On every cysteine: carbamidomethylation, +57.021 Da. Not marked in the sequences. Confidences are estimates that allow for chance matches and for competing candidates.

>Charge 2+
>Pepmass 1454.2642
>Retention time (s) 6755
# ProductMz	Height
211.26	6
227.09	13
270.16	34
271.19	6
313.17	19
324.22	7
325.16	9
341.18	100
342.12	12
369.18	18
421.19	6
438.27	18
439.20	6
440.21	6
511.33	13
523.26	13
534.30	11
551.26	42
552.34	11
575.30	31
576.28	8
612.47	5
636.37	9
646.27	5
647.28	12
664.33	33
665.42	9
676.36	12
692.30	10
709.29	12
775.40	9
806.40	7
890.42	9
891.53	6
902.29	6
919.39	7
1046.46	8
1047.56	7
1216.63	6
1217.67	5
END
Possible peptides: {"[Carbamyl]-LNVPENPIIPFIEGDGIGVDVTPAM[Oxidation]LK": "35%"}
Neutral mass: 2906.514 Da
What each peak is: y5 = 575.30; y5 13C = 576.28; y6 = 676.36; b6-H2O = 692.30; y7 = 775.40; y8 = 890.42; y8 13C = 891.53; y10 = 1046.46; y10 13C = 1047.56; y12 = 1216.63; y12 13C = 1217.67

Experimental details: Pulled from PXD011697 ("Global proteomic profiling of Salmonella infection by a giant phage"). Recorded for this sample: organism: Salmonella enterica serovar Typhimurium; material: cells; medium: M9CA medium with glucose. The protease used was trypsin. Spectrometer: Orbitrap Fusion Lumos. Expect fragment mass errors of up to 0.5 m/z.